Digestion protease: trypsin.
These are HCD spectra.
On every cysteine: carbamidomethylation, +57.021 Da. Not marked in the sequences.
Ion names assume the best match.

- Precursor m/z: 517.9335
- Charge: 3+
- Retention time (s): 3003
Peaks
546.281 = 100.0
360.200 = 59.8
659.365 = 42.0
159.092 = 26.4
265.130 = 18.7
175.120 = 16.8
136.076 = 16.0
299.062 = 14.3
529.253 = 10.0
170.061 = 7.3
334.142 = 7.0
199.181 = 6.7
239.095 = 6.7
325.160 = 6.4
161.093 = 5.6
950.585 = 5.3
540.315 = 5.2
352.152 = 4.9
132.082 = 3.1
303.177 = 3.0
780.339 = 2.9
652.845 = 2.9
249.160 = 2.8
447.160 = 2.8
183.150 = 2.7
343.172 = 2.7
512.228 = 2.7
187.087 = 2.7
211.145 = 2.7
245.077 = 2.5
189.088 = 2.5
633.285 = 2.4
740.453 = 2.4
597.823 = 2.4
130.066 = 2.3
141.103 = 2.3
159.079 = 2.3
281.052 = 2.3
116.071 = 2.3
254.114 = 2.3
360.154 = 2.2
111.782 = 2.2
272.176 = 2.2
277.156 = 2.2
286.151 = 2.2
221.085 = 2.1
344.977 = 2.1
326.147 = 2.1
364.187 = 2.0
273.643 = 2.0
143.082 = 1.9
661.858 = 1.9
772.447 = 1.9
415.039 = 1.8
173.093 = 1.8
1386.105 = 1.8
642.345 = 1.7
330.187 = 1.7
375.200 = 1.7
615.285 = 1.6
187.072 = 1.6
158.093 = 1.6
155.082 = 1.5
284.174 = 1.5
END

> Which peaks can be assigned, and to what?
175.120 [y1 +R]; 303.177 [y2 +Q]; 360.200 [y3 +G]; 546.281 [y4 +W]; 273.643 [y4(2+)]; 659.365 [y5 +L]; 330.187 [y5(2+)]; 772.447 [y6 +I]; 189.088 [b2 +TS]; 352.152 [b3 +Y]; 780.339 [b7]; 158.093 [y1-NH3]; 286.151 [y2-NH3]; 343.172 [y3-NH3]; 529.253 [y4-NH3]; 265.130 [y4-NH3(2+)]; 334.142 [b3-H2O]; 633.285 [b6-H2O]; 161.093 [a2]; 159.079 [int(AD-CO)]; 187.072 [int(AD)]; 245.077 [int(DE)]; 249.160 [int(YL-CO)]; 277.156 [int(YL)]; 364.187 [int(SYL)]; 136.076 [Y immonium]; 159.092 [W immonium]

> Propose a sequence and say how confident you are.
TSYLADEILWGQR
Assignment confidence: 0.99

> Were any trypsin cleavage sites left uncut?
No, none.

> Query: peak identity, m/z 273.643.
That peak, m/z 273.643, is y4(2+): the last 4 residues (WGQR), charge 2+.

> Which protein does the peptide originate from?
ATP-sensitive inward rectifier potassium channel 11 (KCNJ11, Q14654), residues 302 to 314.